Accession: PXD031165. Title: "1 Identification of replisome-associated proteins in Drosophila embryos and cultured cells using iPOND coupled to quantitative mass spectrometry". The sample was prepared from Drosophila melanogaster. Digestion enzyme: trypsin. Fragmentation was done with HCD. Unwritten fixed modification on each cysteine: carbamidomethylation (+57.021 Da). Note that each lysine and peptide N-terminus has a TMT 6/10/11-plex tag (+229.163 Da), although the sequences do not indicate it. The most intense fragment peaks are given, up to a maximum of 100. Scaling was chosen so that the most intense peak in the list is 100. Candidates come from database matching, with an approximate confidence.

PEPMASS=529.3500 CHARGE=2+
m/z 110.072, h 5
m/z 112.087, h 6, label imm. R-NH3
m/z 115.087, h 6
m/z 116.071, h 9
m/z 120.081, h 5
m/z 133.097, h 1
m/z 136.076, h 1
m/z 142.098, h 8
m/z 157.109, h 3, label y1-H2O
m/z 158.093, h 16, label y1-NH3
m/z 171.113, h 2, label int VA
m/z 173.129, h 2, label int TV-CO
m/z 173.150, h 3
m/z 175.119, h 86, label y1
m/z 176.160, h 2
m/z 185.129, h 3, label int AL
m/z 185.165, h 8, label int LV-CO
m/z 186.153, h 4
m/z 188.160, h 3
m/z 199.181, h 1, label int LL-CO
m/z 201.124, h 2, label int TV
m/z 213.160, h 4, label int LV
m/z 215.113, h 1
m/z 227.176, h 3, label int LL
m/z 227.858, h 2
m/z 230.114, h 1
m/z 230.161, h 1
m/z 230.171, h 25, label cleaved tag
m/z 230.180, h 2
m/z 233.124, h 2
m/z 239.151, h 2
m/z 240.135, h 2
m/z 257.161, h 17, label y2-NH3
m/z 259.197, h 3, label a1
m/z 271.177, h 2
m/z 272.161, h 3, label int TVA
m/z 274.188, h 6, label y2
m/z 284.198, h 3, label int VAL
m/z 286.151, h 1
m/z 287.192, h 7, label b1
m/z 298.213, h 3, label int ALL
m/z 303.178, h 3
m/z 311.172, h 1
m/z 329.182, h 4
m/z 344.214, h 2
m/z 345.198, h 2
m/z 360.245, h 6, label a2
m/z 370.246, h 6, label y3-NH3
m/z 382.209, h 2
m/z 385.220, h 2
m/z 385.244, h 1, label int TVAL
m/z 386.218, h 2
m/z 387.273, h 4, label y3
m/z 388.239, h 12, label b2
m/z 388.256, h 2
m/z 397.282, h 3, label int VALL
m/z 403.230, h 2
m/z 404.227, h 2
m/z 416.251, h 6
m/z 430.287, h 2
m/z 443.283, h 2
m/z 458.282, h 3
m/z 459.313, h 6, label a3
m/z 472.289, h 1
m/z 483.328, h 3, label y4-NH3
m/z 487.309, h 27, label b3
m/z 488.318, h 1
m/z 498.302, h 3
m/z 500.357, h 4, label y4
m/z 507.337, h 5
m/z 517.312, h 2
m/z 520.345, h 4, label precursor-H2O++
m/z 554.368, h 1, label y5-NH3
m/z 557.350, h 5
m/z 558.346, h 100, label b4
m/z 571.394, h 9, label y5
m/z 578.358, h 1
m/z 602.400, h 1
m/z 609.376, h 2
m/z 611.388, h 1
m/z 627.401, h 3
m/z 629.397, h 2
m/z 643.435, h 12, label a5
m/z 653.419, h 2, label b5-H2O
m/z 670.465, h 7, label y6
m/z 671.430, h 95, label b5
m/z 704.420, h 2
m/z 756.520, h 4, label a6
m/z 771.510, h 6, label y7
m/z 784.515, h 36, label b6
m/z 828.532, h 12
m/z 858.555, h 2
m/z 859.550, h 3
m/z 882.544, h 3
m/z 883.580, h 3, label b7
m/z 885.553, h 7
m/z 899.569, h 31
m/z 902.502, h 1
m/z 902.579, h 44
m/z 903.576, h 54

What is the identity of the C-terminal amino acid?
Residue: arginine (R).

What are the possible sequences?
- GTVALLVR, very strong, 99%